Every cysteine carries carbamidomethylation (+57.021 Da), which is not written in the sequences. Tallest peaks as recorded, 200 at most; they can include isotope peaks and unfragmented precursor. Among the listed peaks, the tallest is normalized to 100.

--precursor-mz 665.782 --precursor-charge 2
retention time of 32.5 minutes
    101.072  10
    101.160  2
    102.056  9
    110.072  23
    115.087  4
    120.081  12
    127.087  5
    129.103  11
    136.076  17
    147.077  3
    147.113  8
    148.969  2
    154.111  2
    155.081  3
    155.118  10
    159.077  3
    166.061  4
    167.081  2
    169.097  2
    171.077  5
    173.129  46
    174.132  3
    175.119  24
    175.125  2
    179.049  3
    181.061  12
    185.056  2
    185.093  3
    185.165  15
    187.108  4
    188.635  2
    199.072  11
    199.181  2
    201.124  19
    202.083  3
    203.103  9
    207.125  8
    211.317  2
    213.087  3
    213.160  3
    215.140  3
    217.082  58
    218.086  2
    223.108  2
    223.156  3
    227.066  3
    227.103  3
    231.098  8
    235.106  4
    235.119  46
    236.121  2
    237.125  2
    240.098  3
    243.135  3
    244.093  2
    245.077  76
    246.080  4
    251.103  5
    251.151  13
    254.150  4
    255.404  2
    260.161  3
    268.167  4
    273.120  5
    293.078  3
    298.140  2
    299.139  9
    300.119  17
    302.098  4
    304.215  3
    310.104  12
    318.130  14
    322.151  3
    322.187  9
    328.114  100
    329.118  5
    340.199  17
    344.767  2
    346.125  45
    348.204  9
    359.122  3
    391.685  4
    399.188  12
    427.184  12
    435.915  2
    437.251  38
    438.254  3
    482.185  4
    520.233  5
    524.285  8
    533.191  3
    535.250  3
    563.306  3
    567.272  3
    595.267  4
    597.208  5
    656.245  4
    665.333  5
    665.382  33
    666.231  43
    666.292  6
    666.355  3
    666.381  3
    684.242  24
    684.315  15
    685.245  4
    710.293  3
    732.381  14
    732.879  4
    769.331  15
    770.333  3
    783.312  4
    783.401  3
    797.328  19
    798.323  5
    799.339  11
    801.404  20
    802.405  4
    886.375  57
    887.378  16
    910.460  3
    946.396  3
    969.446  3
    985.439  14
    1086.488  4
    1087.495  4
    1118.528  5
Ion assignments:
- 340.199: y3
- 437.251: y4
- 524.285: y5
- 684.315: y6
- 799.339: y7
- 886.375: y8
- 985.439: y9
- 1086.488: y10
- 245.077: b2
- 346.125: b3
- 322.187: y3-H2O
- 227.066: b2-H2O
- 328.114: b3-H2O
- 427.184: b4-H2O
- 217.082: a2
- 318.130: a3
- 167.081: internal-SP-H2O
- 169.097: internal-VS-H2O
- 173.129: internal-TV-CO
- 185.093: internal-SP
- 187.108: internal-VS
- 201.124: internal-TV
- 203.103: internal-ET-CO
- 207.125: internal-PH-CO
- 213.087: internal-ET-H2O
- 223.156: internal-HI-CO
- 231.098: internal-ET
- 235.119: internal-PH
- 251.151: internal-HI
- 322.151: internal-SPH
- 348.204: internal-PHI
- 482.185: internal-CSPH
- 102.056: Imm-E
- 110.072: Imm-H
- 174.132: internal-TV-CO M+1
- 218.086: a2 M+1
- 236.121: internal-PH M+1
- 246.080: b2 M+1
- 329.118: b3-H2O M+1
- 438.254: y4 M+1
- 887.378: y8 M+1
- 1087.495: y10 M+1
Sequences that fit: {"DETVSDCSPHIA": 0.99}
Monoisotopic mass: 1329.5507 Da; Matched intensity: 57%; Backbone bonds with an ion: 8 of 11; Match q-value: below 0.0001; Protein: F-actin-capping protein subunit beta (CAPZB, P47756); Protein positions: 200-211; Taxon: Homo sapiens; Precursor neutral mass: 1329.549 Da; Peptide ends: one end was not made by the enzyme

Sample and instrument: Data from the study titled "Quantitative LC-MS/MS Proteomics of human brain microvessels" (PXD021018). Derived from Homo sapiens. Recorded for this sample: material: brain microvessels; extract: tryptic peptides (FASP). The proteins were cleaved with trypsin. Mass spectrometer Q Exactive HF, fragmentation HCD.